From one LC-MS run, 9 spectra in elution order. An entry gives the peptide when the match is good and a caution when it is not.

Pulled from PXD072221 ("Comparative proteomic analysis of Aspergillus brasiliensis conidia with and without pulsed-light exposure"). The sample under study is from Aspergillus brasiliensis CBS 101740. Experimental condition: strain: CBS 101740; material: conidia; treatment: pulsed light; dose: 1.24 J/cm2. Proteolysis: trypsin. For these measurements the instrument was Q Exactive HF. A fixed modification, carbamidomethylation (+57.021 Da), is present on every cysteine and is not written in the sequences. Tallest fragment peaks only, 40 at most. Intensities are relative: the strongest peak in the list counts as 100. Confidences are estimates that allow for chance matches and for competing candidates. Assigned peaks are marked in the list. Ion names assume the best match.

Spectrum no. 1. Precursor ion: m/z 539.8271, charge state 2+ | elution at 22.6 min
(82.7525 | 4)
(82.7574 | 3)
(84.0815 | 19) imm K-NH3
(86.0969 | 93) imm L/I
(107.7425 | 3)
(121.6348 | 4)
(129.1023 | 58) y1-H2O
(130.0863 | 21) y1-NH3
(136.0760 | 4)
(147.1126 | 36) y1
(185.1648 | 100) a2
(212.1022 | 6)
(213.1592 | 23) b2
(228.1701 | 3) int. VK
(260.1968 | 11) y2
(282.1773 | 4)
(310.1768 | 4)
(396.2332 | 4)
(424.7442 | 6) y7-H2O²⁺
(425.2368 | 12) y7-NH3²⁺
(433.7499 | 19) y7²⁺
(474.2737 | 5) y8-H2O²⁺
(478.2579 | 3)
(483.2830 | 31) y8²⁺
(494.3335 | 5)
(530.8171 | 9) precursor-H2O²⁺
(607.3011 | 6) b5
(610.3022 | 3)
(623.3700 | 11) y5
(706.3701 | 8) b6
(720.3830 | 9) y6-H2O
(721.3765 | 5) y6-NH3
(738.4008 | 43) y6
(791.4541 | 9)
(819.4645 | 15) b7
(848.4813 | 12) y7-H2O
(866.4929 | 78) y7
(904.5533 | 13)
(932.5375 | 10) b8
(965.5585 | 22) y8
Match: IVKDEVILK with a sodium ion in place of a proton (+21.982 Da); the site is not settled
Probability: 0.90
Alternatives: none found

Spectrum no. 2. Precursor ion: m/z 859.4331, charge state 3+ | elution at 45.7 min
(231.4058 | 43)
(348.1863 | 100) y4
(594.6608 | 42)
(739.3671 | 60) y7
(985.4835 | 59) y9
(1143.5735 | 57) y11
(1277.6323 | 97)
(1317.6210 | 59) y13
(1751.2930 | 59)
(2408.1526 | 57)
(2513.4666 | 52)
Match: KMAPASEATKLESSGTFVEYVGSGK as its M+2 isotope
Probability: 0.60
Alternatives: none found

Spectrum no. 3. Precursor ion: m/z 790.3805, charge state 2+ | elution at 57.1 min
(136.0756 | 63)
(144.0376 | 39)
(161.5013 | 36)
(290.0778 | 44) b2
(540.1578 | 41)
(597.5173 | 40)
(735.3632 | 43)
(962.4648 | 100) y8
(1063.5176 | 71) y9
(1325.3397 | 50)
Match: ECILTPNVNEFSR as its M+1 isotope
Probability: 0.70
Alternatives: none found

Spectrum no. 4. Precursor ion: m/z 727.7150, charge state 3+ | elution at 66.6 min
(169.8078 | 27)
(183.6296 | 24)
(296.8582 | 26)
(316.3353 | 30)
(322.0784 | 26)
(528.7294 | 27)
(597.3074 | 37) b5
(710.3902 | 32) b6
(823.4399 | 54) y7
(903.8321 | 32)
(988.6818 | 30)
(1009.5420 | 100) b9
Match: AQLHFILGEFAEAAKDYQK as its M+2 isotope
Probability: 0.60
Alternatives: none found

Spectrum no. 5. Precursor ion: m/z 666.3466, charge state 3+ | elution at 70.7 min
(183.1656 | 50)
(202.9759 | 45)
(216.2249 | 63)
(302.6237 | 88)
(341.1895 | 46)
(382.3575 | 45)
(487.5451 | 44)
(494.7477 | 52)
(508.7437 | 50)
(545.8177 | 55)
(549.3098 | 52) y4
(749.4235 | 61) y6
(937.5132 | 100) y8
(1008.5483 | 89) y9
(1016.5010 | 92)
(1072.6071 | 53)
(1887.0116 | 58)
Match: M[Oxidation]VLSGGEANLASTSILFNR as its M+1 isotope
Probability: 0.60
Alternatives: none found

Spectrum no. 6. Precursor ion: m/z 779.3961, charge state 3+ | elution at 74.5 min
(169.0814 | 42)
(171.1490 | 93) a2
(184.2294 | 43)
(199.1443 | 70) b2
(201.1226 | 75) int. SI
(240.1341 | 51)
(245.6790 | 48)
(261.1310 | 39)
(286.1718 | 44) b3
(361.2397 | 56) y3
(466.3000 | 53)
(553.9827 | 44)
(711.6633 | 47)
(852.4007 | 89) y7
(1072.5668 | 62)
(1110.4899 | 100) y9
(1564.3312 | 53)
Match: VVSILAGGQEGTIEEDNFDLTK as its M+1 isotope
Probability: 0.60
Alternatives: none found

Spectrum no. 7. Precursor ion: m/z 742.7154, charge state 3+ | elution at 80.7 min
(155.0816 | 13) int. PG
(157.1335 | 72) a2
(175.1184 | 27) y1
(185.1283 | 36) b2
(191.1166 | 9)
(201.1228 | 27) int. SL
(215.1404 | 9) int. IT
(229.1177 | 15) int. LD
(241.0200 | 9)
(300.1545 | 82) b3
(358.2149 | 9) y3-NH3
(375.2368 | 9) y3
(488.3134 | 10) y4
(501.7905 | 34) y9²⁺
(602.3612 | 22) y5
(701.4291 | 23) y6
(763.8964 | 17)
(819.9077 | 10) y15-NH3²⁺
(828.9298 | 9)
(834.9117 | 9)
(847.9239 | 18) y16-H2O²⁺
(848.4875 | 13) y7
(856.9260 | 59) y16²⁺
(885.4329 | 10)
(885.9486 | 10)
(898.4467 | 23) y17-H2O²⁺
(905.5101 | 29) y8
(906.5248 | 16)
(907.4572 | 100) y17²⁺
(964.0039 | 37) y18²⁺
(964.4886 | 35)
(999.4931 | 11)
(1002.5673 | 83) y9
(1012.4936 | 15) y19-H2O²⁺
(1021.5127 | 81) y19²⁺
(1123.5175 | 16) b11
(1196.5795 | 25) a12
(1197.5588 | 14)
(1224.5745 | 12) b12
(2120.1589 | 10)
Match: ALDITGESSLNTPGFVNISLR with a sodium ion in place of a proton (+21.982 Da) (unlocalised)
Probability: 0.90
Alternatives: none found

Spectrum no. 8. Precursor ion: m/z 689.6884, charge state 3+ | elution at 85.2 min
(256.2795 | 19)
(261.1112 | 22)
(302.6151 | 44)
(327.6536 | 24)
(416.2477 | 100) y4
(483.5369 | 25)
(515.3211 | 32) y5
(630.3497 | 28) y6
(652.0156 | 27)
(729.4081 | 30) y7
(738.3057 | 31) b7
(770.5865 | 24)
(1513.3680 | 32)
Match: MSSFGDILALSDVVDVPTAK as its M+2 isotope
Probability: 0.90
Alternatives: none found
Mods: none | Share of listed intensity explained: 50% | Backbone bonds with an ion: 5 of 19 | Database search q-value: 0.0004

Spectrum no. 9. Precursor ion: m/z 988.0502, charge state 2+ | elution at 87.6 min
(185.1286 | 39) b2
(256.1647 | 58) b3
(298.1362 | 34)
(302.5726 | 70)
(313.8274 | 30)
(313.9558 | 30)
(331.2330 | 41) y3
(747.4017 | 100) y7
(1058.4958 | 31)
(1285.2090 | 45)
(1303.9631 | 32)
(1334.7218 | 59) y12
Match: IAAVEGVDVLFIGPFDLAK as its M+1 isotope
Probability: 0.90
Alternatives: none found
Mods: none | Share of listed intensity explained: 52% | Backbone bonds with an ion: 5 of 18 | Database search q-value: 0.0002